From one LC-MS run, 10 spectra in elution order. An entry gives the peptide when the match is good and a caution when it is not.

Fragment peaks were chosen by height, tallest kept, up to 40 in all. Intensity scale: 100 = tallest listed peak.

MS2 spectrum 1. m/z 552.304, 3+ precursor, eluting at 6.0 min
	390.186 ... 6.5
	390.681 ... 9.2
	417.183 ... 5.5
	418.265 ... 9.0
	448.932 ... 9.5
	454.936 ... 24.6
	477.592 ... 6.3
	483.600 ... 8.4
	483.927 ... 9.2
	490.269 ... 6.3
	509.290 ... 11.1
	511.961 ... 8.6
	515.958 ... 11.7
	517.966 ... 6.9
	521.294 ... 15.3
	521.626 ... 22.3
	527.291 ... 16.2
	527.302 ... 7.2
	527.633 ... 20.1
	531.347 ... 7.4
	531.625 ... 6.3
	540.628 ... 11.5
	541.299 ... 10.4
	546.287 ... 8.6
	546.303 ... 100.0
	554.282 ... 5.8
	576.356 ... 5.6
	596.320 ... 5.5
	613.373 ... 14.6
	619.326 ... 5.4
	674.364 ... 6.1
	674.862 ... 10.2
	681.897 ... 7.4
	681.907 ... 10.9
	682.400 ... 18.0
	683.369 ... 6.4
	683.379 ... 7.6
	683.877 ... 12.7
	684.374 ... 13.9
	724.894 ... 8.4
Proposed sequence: EYHTRAKTHLKTLG - fairly confident
Calculated mass: 1653.8951 Da | Explained intensity: 43% | Source protein: Apolipoprotein A-I (Apoa1, Q00623) | Neutral mass: 1653.890 Da
Peak labels:
mz,ion
418.265,y(4)
531.347,y(5)
613.373,y(11)(2+)
681.907,y(12)(2+)
454.936,y(12)(3+)
509.290,y(13)(3+)
619.326,b(10)(2+)
683.369,b(11)(2+)
674.364,b(11)-H2O(2+)
674.862,b(11)-NH3(2+)
724.894,b(12)-H2O(2+)
546.303,p-H2O(3+)

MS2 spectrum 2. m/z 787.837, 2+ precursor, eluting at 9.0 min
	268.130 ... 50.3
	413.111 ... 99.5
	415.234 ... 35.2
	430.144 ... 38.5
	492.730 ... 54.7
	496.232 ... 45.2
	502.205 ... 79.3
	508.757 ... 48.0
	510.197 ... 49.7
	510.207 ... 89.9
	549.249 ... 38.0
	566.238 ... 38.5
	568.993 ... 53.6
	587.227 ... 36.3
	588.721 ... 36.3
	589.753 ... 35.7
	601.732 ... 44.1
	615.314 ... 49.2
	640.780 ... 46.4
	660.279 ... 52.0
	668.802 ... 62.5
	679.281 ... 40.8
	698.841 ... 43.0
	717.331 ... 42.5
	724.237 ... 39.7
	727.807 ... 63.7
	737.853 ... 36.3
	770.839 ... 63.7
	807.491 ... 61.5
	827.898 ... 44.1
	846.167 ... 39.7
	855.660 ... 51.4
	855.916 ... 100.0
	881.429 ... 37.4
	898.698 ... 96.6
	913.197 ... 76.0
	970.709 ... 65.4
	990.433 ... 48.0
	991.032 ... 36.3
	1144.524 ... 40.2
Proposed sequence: M(ox)GTNRGASQAGMTGYG - tentative or MGTNRGASQAGM(ox)TGYG - doubtful
Neutral mass: 1573.659 Da
Peak labels (top candidate):
mz,ion
990.433,b(10)
589.753,b(12)(2+)
668.802,b(14)(2+)
510.197,y(5)-H2O
660.279,b(14)-NH3(2+)

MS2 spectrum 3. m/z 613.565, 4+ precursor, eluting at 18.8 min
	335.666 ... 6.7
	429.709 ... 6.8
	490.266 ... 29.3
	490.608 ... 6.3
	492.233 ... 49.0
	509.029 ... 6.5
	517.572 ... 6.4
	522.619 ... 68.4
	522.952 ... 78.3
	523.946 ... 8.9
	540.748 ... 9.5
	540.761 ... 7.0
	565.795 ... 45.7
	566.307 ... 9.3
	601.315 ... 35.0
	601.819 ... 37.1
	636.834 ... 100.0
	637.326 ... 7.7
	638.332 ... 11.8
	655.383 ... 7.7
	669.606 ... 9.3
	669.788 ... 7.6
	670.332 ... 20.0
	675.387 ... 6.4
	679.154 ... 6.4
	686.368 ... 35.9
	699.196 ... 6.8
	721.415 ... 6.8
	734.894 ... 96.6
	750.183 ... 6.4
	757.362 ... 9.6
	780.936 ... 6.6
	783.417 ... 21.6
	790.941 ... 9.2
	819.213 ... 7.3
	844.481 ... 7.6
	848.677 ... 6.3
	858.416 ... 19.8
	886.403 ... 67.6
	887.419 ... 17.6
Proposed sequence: PFRPGDSEPPVAAGAQRAQMGRVG - fairly confident
Calculated mass: 2450.2237 Da | Explained intensity: 80% | Source protein: Zyxin (Zyx, Q62523) | Neutral mass: 2450.231 Da
Peak labels:
mz,ion
565.795,y(11)(2+)
601.315,y(12)(2+)
636.834,y(13)(2+)
686.368,y(14)(2+)
734.894,y(15)(2+)
490.266,y(15)(3+)
783.417,y(16)(2+)
522.619,y(16)(3+)
670.332,b(6)
335.666,b(6)(2+)
757.362,b(7)
886.403,b(8)
492.233,b(9)(2+)
540.761,b(10)(2+)
858.416,a(8)
522.952,y(16)(3+) M+1
601.819,y(12)(2+) M+1

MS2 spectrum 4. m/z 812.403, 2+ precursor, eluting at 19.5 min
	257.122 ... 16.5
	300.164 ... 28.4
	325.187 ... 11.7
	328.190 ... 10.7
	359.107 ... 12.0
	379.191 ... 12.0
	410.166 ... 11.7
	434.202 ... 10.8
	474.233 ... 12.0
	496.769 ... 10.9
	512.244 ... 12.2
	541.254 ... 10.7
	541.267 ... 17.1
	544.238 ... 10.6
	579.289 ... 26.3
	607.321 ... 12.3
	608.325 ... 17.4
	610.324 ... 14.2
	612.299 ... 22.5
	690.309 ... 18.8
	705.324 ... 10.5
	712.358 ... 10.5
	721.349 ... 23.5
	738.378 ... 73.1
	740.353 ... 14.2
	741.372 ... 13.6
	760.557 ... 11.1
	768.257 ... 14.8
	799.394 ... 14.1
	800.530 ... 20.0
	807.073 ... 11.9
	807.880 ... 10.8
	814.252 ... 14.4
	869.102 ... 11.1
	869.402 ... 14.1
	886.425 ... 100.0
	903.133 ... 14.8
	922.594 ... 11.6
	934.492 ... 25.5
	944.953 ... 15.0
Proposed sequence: VDLPGQQPVSEQAQQ - fairly confident
Calculated mass: 1622.7900 Da | Explained intensity: 48% | Source protein: Alpha-2-antiplasmin (Serpinf2, Q61247) | Neutral mass: 1622.791 Da
Peak labels:
mz,ion
474.233,y(4)
690.309,y(6)
886.425,y(8)
328.190,b(3)
610.324,b(6)
738.378,b(7)
934.492,b(9)
869.402,y(8)-NH3
721.349,b(7)-NH3
325.187,internal QPV
541.267,internal PVSEQ
607.321,internal PGQQPV
612.299,internal PVSEQA

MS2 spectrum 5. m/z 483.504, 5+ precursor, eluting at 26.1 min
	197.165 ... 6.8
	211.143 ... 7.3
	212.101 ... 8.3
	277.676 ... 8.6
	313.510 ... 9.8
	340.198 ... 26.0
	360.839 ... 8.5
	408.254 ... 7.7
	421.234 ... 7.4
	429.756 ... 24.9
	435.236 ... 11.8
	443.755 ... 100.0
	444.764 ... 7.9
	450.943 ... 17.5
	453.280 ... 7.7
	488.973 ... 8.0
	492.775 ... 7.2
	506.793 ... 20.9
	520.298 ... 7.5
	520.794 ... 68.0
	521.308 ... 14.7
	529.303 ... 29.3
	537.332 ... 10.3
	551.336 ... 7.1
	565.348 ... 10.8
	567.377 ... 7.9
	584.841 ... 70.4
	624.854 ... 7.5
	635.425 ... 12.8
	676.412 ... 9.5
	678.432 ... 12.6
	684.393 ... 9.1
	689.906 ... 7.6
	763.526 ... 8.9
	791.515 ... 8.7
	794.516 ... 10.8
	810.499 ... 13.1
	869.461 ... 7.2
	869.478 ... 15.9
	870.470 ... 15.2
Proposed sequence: GRLARFANPGKPILKPNKPLIL - fairly confident
Calculated mass: 2412.4845 Da | Explained intensity: 53% | Neutral mass: 2412.484 Da
Peak labels:
mz,ion
794.516,y(7)
443.755,b(8)(2+)
520.794,b(10)(2+)
584.841,b(11)(2+)
689.906,b(13)(2+)
810.499,b(15)(2+)
537.332,b(5)-NH3
684.393,b(6)-NH3
869.478,b(8)-NH3
624.854,b(12)-NH3(2+)
211.143,internal PI
340.198,internal KPN
453.280,internal LKPN

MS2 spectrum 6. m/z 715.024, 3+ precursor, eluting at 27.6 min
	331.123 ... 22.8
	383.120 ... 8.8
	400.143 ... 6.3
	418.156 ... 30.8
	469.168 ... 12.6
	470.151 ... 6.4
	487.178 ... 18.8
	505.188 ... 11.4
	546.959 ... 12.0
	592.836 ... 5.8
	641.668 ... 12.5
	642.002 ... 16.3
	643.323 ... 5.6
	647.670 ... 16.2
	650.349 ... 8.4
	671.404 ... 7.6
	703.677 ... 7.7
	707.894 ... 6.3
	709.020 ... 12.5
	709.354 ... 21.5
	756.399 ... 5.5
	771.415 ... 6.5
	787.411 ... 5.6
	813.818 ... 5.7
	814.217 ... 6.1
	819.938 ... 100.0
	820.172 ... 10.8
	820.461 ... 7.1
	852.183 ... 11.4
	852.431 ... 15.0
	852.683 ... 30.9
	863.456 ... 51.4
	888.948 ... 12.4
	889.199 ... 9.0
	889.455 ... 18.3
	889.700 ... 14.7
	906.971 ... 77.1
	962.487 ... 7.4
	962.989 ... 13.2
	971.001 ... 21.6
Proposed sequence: SDQSSPEIDEDRIPNSLLK - fairly confident
Calculated mass: 2142.0441 Da | Explained intensity: 65% | Source protein: Protein phosphatase 1 regulatory subunit 1A (Ppp1r1a, Q9ERT9) | Neutral mass: 2142.050 Da
Peak labels:
mz,ion
671.404,y(6)
592.836,y(10)(2+)
650.349,y(11)(2+)
771.415,y(13)(2+)
819.938,y(14)(2+)
863.456,y(15)(2+)
906.971,y(16)(2+)
971.001,y(17)(2+)
647.670,y(17)(3+)
331.123,b(3)
418.156,b(4)
505.188,b(5)
962.487,y(17)-NH3(2+)
400.143,b(4)-H2O
487.178,b(5)-H2O
709.020,p-H2O(3+)
709.354,p-H2O(3+) M+1
962.989,y(17)-NH3(2+) M+1

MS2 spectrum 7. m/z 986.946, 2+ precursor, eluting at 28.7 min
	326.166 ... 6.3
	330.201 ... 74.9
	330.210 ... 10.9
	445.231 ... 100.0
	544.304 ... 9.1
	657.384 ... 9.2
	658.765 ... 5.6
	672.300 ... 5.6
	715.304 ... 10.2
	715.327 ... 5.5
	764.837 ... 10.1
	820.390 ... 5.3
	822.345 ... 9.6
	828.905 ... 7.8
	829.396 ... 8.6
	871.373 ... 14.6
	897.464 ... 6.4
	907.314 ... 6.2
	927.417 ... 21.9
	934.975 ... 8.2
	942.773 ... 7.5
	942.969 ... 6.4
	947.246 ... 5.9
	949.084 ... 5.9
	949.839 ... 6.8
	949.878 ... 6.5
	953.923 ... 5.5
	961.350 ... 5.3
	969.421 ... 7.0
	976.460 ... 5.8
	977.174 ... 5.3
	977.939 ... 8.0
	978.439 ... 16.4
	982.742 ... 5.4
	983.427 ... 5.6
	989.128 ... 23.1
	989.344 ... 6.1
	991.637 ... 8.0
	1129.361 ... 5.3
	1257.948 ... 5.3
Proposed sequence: GSGDPKEEEEEELVDPLT - fairly confident
Calculated mass: 1971.8797 Da | Explained intensity: 60% | Source protein: Cytochrome b-c1 complex subunit 6, mitochondrial (Uqcrh, P99028) | Neutral mass: 1971.877 Da
Peak labels:
mz,ion
330.201,y(3)
445.231,y(4)
544.304,y(5)
657.384,y(6)
828.905,y(14)(2+)
658.765,b(12)(2+)
715.304,b(13)(2+)
764.837,b(14)(2+)
822.345,b(15)(2+)
927.417,b(17)(2+)
897.464,y(8)-H2O
820.390,y(14)-NH3(2+)
977.939,p-H2O(2+)
978.439,p-NH3(2+)

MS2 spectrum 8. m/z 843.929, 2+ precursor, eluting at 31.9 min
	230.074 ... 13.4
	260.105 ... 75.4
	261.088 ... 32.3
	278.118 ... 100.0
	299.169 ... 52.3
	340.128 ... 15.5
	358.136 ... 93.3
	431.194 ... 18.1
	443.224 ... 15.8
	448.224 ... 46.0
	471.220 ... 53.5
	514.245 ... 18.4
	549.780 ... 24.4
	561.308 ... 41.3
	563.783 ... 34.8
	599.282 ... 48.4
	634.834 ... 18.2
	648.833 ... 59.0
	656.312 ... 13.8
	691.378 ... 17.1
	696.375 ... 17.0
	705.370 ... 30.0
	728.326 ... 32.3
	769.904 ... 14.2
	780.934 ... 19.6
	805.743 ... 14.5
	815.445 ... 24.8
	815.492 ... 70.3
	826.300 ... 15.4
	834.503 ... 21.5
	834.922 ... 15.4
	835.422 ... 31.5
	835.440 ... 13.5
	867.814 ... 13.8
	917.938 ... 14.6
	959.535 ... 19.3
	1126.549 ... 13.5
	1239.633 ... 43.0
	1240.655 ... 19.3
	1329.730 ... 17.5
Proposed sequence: DNQLQEGKNVIGLQM - confident
Calculated mass: 1685.8407 Da | Explained intensity: 71% | Source protein: Transgelin-2 (Tagln2, Q9WVA4) | Neutral mass: 1685.843 Da
Peak labels:
mz,ion
278.118,y(2)
448.224,y(4)
561.308,y(5)
959.535,y(9)
1329.730,y(12)
230.074,b(2)
358.136,b(3)
471.220,b(4)
599.282,b(5)
728.326,b(6)
514.245,b(9)(2+)
1126.549,b(10)
563.783,b(10)(2+)
1239.633,b(11)
648.833,b(12)(2+)
705.370,b(13)(2+)
260.105,y(2)-H2O
261.088,y(2)-NH3
431.194,y(4)-NH3
340.128,b(3)-H2O
696.375,b(13)-H2O(2+)
443.224,a(4)
834.922,p-H2O(2+)
835.422,p-NH3(2+)

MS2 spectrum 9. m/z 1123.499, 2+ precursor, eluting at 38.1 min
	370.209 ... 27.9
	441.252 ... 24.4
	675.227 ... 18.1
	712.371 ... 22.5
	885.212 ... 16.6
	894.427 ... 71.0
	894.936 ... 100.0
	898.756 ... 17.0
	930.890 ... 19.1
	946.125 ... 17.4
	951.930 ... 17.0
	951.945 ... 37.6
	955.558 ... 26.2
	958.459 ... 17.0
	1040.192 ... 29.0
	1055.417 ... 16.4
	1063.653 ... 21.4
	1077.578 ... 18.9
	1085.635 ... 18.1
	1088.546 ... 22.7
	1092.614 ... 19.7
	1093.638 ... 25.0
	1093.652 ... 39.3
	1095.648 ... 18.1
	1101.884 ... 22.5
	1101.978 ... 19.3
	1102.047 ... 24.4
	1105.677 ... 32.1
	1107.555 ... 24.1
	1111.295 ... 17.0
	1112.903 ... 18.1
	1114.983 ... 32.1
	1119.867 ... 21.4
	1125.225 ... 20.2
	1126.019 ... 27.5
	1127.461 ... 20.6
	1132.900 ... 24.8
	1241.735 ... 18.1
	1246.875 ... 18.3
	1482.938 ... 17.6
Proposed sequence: (ac)-ADDDPYGTGQMFHLNTALTH - tentative
Neutral mass: 2244.983 Da
Peak labels:
mz,ion
370.209,y(3)
441.252,y(4)
894.427,y(16)(2+)
951.945,y(17)(2+)
1114.983,p-NH3(2+)
894.936,y(16)(2+) M+1

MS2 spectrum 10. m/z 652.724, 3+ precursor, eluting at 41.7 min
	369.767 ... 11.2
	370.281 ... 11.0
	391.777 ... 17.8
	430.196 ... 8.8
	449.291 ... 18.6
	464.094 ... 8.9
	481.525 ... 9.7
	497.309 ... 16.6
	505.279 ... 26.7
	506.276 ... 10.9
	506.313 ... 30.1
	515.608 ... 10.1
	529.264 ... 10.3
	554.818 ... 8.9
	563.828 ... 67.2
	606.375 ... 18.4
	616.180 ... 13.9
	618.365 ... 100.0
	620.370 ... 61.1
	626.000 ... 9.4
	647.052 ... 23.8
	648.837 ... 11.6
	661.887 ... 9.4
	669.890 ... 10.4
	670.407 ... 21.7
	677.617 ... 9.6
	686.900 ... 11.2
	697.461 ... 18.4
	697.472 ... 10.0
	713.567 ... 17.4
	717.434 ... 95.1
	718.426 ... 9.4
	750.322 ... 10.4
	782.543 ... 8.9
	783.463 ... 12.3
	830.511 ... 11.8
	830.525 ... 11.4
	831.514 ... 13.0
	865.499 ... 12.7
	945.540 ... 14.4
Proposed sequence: VKKLDILSNDLVINMLK - confident
Calculated mass: 1955.1489 Da | Explained intensity: 66% | Neutral mass: 1955.150 Da
Peak labels:
mz,ion
505.279,y(4)
618.365,y(5)
717.434,y(6)
830.511,y(7)
945.540,y(8)
686.900,y(12)(2+)
697.461,b(6)
449.291,b(8)(2+)
506.313,b(9)(2+)
563.828,b(10)(2+)
620.370,b(11)(2+)
783.463,b(14)(2+)
497.309,b(9)-H2O(2+)
554.818,b(10)-H2O(2+)
647.052,p-NH3(3+)
370.281,internal KKL
430.196,internal LSND

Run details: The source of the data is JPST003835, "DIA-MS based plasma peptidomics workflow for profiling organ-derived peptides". The sample derives from Mus musculus. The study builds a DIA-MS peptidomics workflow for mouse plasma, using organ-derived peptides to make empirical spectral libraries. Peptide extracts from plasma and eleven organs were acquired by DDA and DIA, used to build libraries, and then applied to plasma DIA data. The experiment did not involve protease digestion of the sample. MS/MS acquired on timsTOF HT.